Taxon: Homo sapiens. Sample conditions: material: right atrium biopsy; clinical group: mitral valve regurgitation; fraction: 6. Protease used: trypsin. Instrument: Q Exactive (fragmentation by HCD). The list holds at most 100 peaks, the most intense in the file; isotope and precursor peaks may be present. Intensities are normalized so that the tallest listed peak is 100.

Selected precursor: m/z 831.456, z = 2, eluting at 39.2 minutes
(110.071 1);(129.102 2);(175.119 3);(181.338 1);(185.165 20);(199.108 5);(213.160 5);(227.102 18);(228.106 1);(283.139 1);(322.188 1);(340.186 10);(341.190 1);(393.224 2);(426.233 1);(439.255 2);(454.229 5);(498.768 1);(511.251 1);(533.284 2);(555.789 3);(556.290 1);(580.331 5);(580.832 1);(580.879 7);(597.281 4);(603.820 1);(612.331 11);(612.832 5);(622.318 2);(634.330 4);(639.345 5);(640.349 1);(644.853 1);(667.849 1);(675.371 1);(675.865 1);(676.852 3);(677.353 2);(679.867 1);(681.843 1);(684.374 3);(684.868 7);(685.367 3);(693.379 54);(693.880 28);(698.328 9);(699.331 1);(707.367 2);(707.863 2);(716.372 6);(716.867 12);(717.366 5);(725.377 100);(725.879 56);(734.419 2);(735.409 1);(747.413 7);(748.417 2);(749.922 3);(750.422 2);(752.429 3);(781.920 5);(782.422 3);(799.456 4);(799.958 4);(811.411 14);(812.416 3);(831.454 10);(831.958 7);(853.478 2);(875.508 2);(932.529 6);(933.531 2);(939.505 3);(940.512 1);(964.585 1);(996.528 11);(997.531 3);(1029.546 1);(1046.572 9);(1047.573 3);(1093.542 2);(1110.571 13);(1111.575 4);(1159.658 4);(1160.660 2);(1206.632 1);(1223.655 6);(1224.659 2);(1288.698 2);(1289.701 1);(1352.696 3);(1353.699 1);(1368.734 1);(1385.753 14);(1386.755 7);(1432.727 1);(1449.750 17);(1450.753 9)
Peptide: VIPELNGKLTGM(+15.99)AFR
Posterior probability: 0.99
Protein: Glyceraldehyde-3-phosphate dehydrogenase (GAPDH, P04406); Observed mass: 1660.897 Da
Peak identities:
- 175.119: y1 +R
- 322.188: y2 +F
- 393.224: y3 +A
- 597.281: y5 +GM(+15.99)
- 698.328: y6 +T
- 811.411: y7 +L
- 939.505: y8 +K
- 996.528: y9 +G
- 498.768: y9^2
- 1110.571: y10 +N
- 555.789: y10^2
- 1223.655: y11 +L
- 612.331: y11^2
- 1352.696: y12 +E
- 676.852: y12^2
- 1449.750: y13 +P
- 725.377: y13^2
- 781.920: y14^2 +I
- 213.160: b2 +VI
- 439.255: b4 +PE
- 964.585: b9
- 533.284: y5-CH4SO
- 634.330: y6-CH4SO
- 747.413: y7-CH4SO
- 875.508: y8-CH4SO
- 932.529: y9-CH4SO
- 1046.572: y10-CH4SO
- 1093.542: y10-NH3
- 1159.658: y11-CH4SO
- 1206.632: y11-NH3
- 580.331: y11-CH4SO^2
- 603.820: y11-NH3^2
- 1288.698: y12-CH4SO
- 644.853: y12-CH4SO^2
- 667.849: y12-H2O^2
- 1385.753: y13-CH4SO
- 1432.727: y13-NH3
- 693.379: y13-CH4SO^2
- 716.372: y13-H2O^2
- 716.867: y13-NH3^2
- 749.922: y14-CH4SO^2
- 185.165: a2
- 799.456: parent-CH4SO^2
- 831.454: parent^2
- 199.108: int. PE-CO
- 227.102: int. PE
- 340.186: int. IPE
- 454.229: int. PELN
- 511.251: int. PELNG
- 639.345: int. PELNGK
- 228.106: int. PE+i
- 341.190: int. IPE+i
- 556.290: y10^2+i
- 580.832: y11-CH4SO^2+i
- 612.832: y11^2+i
- 640.349: int. PELNGK+i
- 677.353: y12^2+i
- 693.880: y13-CH4SO^2+i
- 699.331: y6+i
- 717.366: y13-NH3^2+i
- 725.879: y13^2+i
- 748.417: y7-CH4SO+i
- 750.422: y14-CH4SO^2+i
- 782.422: y14^2+i
- 799.958: parent-CH4SO^2+i
- 812.416: y7+i
- 831.958: parent^2+i
- 933.531: y9-CH4SO+i
- 940.512: y8+i
- 997.531: y9+i
- 1047.573: y10-CH4SO+i
- 1111.575: y10+i
- 1160.660: y11-CH4SO+i
- 1224.659: y11+i
- 1289.701: y12-CH4SO+i
- 1353.699: y12+i
- 1386.755: y13-CH4SO+i
- 1450.753: y13+i